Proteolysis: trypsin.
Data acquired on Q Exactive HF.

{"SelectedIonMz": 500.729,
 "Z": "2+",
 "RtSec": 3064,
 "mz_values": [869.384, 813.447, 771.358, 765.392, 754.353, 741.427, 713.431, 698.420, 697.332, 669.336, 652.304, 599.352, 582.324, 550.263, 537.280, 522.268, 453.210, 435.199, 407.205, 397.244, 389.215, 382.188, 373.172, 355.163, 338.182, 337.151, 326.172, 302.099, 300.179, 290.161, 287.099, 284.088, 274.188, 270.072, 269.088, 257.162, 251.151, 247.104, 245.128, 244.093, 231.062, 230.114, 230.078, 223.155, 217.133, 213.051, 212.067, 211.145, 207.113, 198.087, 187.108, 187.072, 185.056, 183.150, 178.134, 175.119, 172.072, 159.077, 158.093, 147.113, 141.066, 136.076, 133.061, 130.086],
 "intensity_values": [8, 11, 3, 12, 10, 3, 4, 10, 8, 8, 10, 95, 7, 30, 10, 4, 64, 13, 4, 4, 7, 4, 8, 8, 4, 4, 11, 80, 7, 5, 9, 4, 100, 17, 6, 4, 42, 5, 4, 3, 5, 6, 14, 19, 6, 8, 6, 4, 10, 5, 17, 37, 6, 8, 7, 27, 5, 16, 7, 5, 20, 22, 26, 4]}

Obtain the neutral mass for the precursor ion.
Neutral mass = 2 × (m/z − 1.00728) = 999.443 Da.

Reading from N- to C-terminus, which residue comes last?
Asparagine, written N.

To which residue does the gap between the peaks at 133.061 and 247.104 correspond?
Observed 114.043, residue mass 114.043, matched to asparagine (N).

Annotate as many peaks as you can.
y(1) +N	133.061
y(2) +N	247.104
b(2) +HL	251.151
b(3) +S	338.182
b(4) +D	453.210
b(5) +P	550.263
b(6) +F	697.332
b(7) +G	754.353
y(2)-NH3	230.078
y(3)-NH3	287.099
b(4)-H2O	435.199
a(2)	223.155
a(5)	522.268
a(6)	669.336

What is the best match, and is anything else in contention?
HLSDPFGNN
Match confidence: very high